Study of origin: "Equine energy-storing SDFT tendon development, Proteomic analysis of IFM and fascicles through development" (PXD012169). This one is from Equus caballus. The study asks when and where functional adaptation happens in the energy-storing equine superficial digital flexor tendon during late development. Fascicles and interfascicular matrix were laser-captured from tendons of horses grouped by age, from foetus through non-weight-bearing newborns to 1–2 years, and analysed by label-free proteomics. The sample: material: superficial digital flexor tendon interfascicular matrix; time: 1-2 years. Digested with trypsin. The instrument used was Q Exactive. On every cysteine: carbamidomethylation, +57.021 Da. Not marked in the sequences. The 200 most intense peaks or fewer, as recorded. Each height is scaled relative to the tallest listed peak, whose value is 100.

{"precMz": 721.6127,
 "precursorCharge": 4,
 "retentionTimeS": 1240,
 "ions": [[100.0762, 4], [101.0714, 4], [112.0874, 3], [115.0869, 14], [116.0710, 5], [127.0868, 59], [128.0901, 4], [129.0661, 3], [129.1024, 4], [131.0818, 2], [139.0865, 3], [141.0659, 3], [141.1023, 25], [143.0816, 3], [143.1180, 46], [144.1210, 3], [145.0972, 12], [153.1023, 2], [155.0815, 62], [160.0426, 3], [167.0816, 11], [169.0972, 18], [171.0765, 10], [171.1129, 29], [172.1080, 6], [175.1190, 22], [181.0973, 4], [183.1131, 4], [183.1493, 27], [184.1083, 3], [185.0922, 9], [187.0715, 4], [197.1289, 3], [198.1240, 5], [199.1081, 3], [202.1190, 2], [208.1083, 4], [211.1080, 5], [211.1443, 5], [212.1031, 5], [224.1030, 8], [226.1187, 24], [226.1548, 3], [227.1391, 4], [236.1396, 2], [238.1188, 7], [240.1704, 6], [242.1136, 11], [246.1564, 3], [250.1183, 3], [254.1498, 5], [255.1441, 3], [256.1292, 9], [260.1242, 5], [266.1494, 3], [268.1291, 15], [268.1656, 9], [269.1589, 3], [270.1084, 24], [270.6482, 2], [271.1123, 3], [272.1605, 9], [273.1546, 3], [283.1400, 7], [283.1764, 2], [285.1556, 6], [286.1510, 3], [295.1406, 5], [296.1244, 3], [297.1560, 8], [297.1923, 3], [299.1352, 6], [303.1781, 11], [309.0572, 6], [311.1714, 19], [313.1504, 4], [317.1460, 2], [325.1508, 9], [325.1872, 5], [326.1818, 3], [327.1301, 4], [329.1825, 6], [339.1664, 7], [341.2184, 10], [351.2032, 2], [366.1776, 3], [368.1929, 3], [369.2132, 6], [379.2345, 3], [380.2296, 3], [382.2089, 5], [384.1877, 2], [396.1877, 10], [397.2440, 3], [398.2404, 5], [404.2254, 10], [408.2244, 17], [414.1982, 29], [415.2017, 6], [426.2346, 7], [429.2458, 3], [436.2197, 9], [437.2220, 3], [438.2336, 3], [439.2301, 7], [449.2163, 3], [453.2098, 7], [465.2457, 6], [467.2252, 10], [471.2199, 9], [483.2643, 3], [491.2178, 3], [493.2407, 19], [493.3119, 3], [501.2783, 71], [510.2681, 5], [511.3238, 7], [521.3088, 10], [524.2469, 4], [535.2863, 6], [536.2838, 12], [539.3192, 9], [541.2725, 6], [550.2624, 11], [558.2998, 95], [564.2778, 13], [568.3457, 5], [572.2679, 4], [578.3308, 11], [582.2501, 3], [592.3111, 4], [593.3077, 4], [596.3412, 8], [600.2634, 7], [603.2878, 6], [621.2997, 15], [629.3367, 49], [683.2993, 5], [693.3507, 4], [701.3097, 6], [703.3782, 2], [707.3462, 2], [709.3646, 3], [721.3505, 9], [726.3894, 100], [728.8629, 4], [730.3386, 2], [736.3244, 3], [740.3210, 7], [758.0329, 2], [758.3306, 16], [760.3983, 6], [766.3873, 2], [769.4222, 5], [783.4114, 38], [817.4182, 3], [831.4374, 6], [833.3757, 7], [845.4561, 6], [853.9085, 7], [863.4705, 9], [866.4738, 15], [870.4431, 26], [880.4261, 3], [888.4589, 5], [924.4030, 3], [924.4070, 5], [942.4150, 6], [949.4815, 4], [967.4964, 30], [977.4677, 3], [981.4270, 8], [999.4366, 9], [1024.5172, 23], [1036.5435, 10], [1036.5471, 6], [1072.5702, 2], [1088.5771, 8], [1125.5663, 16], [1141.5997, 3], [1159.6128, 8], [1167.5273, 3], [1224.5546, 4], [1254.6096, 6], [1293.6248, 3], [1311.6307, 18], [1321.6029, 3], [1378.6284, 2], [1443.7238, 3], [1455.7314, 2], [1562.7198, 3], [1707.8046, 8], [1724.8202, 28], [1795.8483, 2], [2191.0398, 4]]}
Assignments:
* 101.0714 = internal-AG-CO
* 112.0874 = R-NH3 immonium
* 127.0868 = internal-GP-CO
* 128.0901 = internal-GP-CO 13C
* 129.0661 = internal-AG
* 141.1023 = internal-PA-CO
* 143.0816 = internal-P[Oxidation]G-CO
* 143.1180 = a2
* 144.1210 = a2 13C
* 153.1023 = b2-H2O
* 155.0815 = internal-GP
* 169.0972 = internal-PA
* 171.0765 = internal-P[Oxidation]G
* 171.1129 = b2
* 175.1190 = y1
* 181.0973 = internal-PT-H2O
* 183.1131 = internal-PP[Oxidation]-CO
* 183.1493 = internal-PI-CO
* 185.0922 = internal-AP[Oxidation]
* 187.0715 = internal-GE
* 199.1081 = internal-PT
* 211.1080 = internal-PP[Oxidation]
* 211.1443 = internal-PI
* 226.1187 = internal-GPA
* 238.1188 = internal-TGP-H2O
* 242.1136 = internal-GAP[Oxidation]
* 246.1564 = y2
* 254.1498 = b3-H2O
* 256.1292 = internal-TGP
* 268.1291 = internal-GPP[Oxidation]
* 268.1656 = internal-GPI
* 270.6482 = y6-H2O++
* 272.1605 = b3
* 283.1400 = internal-GPAG
* 286.1510 = y3-NH3
* 297.1560 = internal-PAGA
* 299.1352 = internal-GAP[Oxidation]G
* 303.1781 = y3
* 311.1714 = b4-H2O
* 313.1504 = internal-AGAP[Oxidation]
* 325.1508 = internal-GPP[Oxidation]G
* 325.1872 = internal-GPIG
* 329.1825 = b4
* 339.1664 = internal-P[Oxidation]GPA
* 369.2132 = internal-LTGP
* 396.1877 = internal-P[Oxidation]GPAG
* 398.2404 = a5
* 404.2254 = y4
* 408.2244 = b5-H2O
* 414.1982 = internal-P[Oxidation]GDK
* 415.2017 = internal-P[Oxidation]GDK 13C
* 426.2346 = b5
* 436.2197 = internal-PP[Oxidation]GPA
* 437.2220 = internal-PP[Oxidation]GPA 13C
* 467.2252 = internal-P[Oxidation]GPAGA
* 471.2199 = internal-P[Oxidation]GDKG
* 483.2643 = y5-H2O
* 493.2407 = internal-PP[Oxidation]GPAG
* 501.2783 = y5
* 511.3238 = a6
* 521.3088 = b6-H2O
* 535.2863 = internal-PIGPP[Oxidation]G
* 539.3192 = b6
* 541.2725 = y6-NH3
* 558.2998 = y6
* 568.3457 = a7
* 578.3308 = b7-H2O
* 596.3412 = b7
* 600.2634 = internal-P[Oxidation]GDKGE
* 629.3367 = y7
* 709.3646 = y8-NH3
* 726.3894 = y8
* 766.3873 = y9-NH3
* 783.4114 = y9
* 845.4561 = b10-H2O
* 853.9085 = y19-H2O++
* 863.4705 = b10
* 870.4431 = y10
* 949.4815 = y11-H2O
* 967.4964 = y11
* 1024.5172 = y12
* 1088.5771 = b13
* 1125.5663 = y13
* 1141.5997 = b14-H2O
* 1159.6128 = b14
* 1254.6096 = y14
* 1293.6248 = y15-H2O
* 1311.6307 = y15
* 1707.8046 = y19-NH3
* 1724.8202 = y19
* 1795.8483 = y20
* 2191.0398 = y25
Possible peptides: {"GLTGPIGPP[Oxidation]GPAGAP[Oxidation]GDKGETGPSGPAGPTGAR": 0.65, "none of these": 0.35}
Measured neutral mass: 2882.422 Da